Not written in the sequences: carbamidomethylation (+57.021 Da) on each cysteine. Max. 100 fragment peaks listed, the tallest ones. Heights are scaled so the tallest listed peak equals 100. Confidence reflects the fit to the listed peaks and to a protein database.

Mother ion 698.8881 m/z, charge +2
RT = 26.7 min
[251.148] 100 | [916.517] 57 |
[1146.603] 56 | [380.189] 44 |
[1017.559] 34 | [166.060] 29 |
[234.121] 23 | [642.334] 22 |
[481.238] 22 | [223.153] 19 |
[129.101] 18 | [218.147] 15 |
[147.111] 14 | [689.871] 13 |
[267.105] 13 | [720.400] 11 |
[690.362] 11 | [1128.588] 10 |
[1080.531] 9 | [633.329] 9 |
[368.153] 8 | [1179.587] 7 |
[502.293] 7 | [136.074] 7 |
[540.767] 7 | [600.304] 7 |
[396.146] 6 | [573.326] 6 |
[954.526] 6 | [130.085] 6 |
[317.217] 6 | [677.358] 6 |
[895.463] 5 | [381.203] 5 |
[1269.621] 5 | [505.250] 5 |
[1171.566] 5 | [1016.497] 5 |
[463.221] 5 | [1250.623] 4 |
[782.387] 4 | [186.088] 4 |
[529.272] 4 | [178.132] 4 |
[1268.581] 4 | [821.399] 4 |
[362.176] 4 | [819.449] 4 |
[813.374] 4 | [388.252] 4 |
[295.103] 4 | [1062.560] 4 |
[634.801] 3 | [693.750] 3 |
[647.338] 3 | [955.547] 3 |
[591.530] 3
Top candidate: LHETPVFANAVAK 90%
Modified residues: none
Chemical formula: C64H101N17O18
Monoisotopic mass: 1395.7510 Da
Error: +7.6 ppm
Intensity explained: 81%
Backbone bonds with an ion: 12 of 12
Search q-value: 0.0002
Neutral mass: 1395.762 Da
Order taken from the database: none
Matched peaks:
- y_1, 147.11
- y_2, 218.15
- y_3, 317.22
- y_4, 388.25
- y_5, 502.29
- y_6, 573.33
- y_7, 720.40
- y_8, 819.45
- y_9, 916.52
- y_10, 1017.56
- y_11, 1146.60
- y_12++, 642.33
- b_2, 251.15
- b_3, 380.19
- b_4, 481.24
- b_6, 677.36
- b_8, 895.46
- b_9++, 505.25
- b_10, 1080.53
- b_10++, 540.77
- b_11, 1179.59
- b_12, 1250.62
- y_1-H2O, 129.10
- y_1-NH3, 130.09
- y_11-H2O, 1128.59
- y_12-H2O++, 633.33
- b_3-H2O, 362.18
- b_4-H2O, 463.22
- a_2, 223.15
- precursor-H2O++, 689.87
- precursor-NH3++, 690.36
- int(HE), 267.11
- int(HET), 368.15
- int(PVFAN), 529.27
- int(PVFANA), 600.30

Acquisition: Digestion was done with trypsin. The measurements used Orbitrap Exploris 480 as the mass spectrometer and HCD for fragmentation.